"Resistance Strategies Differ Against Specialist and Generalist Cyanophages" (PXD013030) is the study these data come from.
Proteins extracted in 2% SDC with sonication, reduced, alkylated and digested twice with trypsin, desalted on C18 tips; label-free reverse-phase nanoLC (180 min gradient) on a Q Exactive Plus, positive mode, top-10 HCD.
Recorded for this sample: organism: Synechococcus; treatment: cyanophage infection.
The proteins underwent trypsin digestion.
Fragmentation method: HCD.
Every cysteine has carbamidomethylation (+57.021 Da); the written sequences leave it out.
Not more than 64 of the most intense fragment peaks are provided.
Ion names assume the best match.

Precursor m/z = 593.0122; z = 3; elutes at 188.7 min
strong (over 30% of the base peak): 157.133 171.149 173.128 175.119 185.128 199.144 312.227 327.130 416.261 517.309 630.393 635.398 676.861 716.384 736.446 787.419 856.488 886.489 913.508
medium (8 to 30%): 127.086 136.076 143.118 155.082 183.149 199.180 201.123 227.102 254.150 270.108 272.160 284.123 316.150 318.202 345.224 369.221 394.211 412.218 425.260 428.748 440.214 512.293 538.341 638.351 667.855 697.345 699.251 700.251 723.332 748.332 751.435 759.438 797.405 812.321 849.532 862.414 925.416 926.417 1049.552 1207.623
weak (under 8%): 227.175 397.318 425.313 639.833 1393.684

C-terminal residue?
R, arginine.

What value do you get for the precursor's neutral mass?
It comes to 1776.015 Da, via (m/z − 1.00728) × 3.

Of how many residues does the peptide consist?
Residues: 18.

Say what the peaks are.
y1 +R 175.119, y3 +VA 345.224, y4 +A 416.261, y5 +T 517.309, y6 +I 630.393, y7 +E 759.438, y8 +P 856.488, y8^2 428.748, y9 +G 913.508, y14^2 676.861, b2 +VV 199.144, b3 +L 312.227, b4 +L 425.313, b8 751.435, y14-H2O^2 667.855, a2 171.149, a4 397.318, internal-PGD 270.108, internal-GPE 284.123, internal-PGDG 327.130, internal-PGDGI 440.214

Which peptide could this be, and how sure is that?
VVLLPGDGIGPEITAVAR (prob. 0.99)
Looks chimeric with: ALSIDAGTYVAGFSHLR/3 at m/z 593.31, with b2 185.128, b3 272.160, y3 425.260, y4 512.293, y6 716.384, y7 787.419, y8 886.489, y9 1049.552, y11 1207.623, y13 1393.684